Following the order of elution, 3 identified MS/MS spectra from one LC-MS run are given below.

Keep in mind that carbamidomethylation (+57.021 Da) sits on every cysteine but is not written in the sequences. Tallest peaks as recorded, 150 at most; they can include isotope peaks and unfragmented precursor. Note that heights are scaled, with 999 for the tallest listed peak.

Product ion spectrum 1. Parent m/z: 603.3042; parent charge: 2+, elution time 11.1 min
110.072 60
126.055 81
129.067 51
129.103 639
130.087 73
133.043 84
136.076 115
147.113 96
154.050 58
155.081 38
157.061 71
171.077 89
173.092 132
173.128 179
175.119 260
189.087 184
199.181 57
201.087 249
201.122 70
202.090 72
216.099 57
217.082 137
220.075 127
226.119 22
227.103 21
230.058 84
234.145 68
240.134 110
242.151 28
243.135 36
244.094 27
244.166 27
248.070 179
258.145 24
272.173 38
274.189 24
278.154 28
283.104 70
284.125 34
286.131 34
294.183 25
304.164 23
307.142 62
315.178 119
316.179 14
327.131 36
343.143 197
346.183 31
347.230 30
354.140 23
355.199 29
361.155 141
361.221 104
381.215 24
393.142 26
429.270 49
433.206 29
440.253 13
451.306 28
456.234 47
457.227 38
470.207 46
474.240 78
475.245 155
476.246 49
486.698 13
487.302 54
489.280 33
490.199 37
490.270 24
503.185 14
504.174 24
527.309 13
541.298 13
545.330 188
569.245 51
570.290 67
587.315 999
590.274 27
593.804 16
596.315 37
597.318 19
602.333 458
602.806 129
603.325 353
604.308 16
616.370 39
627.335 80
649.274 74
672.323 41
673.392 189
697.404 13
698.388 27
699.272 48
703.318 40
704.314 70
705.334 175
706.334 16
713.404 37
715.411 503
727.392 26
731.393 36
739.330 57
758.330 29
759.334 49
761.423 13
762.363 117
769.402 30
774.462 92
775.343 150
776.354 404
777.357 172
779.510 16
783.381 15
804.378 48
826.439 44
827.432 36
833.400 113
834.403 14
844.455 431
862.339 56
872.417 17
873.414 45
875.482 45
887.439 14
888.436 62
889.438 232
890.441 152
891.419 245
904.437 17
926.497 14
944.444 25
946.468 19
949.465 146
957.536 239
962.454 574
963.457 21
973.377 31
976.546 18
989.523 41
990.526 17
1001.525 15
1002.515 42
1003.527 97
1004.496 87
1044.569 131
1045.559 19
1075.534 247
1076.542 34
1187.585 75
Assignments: 129.103 is y1-H2O, 130.087 is y1-NH3, 147.113 is y1, 189.087 is a2, 217.082 is b2, 234.145 is y2, 347.230 is y3, 545.330 is y5, 616.370 is y6, 673.392 is y7, 758.330 is b8, 875.482 is y9, 989.523 is y10, 990.526 is y10+i
Interpretation: SENTTGAPTLSK [probable, 90%]
Monoisotopic mass: 1204.5935 Da
Intensity explained: 13%
Likely interfering peptide: CSLEKPESVR (2+, m/z 602.80): 175.119 is y1, 248.070 is b2, 274.189 is y2, 361.155 is b3, 361.221 is y3, 490.199 is b4, 587.315 is y5, 715.411 is y6, 844.455 is y7, 957.536 is y8, 1044.569 is y9

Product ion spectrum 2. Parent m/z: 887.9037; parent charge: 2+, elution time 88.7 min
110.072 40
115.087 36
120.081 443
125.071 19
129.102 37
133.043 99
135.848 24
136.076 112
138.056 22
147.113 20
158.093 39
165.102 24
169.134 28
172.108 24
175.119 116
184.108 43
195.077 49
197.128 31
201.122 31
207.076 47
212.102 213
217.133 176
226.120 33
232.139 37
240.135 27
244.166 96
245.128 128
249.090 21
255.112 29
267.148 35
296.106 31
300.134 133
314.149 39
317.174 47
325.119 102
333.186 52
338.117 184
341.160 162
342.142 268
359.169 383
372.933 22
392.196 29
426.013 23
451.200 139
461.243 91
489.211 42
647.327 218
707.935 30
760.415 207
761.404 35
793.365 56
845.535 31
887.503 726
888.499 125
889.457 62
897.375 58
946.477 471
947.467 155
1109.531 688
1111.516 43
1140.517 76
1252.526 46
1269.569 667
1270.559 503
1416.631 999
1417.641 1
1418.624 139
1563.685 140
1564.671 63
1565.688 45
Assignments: 120.081 is imm. F, 133.043 is imm. C(cam), 136.076 is imm. Y, 158.093 is y1-NH3, 175.119 is y1, 184.108 is a2, 195.077 is b2-NH3, 212.102 is b2, 217.133 is internal-PF-CO, 232.139 is y2, 245.128 is internal-PF, 333.186 is y3, 341.160 is b3-H2O, 342.142 is b3-NH3, 359.169 is b3, 392.196 is internal-PFF, 461.243 is y4, 489.211 is b4-NH3, 647.327 is y5, 760.415 is y6, 946.477 is y8, 1109.531 is y9, 1252.526 is y10-NH3, 1269.569 is y10, 1416.631 is y11, 1417.641 is y11+i, 1563.685 is y12
Interpretation: NPFFCYGELWQTGR [confident, 99%]
Monoisotopic mass: 1773.7933 Da
Intensity explained: 63%

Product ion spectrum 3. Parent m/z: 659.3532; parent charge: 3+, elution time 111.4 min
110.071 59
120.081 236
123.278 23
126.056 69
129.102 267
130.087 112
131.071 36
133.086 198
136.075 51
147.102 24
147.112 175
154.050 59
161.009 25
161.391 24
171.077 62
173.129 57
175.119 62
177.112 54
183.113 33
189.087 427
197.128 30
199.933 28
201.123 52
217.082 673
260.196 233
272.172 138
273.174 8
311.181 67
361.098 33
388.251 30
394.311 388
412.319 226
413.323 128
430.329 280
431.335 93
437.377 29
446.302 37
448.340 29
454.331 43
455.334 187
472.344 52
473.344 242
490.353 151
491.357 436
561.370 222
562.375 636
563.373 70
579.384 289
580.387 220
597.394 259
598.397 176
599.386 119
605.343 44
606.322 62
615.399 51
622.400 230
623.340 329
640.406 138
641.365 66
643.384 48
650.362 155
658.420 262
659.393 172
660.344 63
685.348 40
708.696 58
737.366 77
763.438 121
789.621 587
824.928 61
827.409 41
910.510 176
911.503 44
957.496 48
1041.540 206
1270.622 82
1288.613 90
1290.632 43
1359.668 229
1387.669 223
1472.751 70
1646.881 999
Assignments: 120.081 is imm. F, 129.102 is y1-H2O, 130.087 is y1-NH3, 147.112 is y1, 189.087 is a2, 217.082 is b2, 260.196 is y2, 311.181 is internal-PGR, 446.302 is y4, 606.322 is y5, 650.362 is internal-PGRPLE, 737.366 is y6, 1646.881 is y14
Interpretation: SEIPGRPLELFMCSVLK [probable, 90%]
Monoisotopic mass: 1975.0271 Da
Intensity explained: 28%

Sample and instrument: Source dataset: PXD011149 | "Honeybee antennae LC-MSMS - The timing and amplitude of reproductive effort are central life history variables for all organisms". Species sampled: Apis mellifera. Proteolytic enzyme: trypsin. What were the spectra measured on? Q Exactive.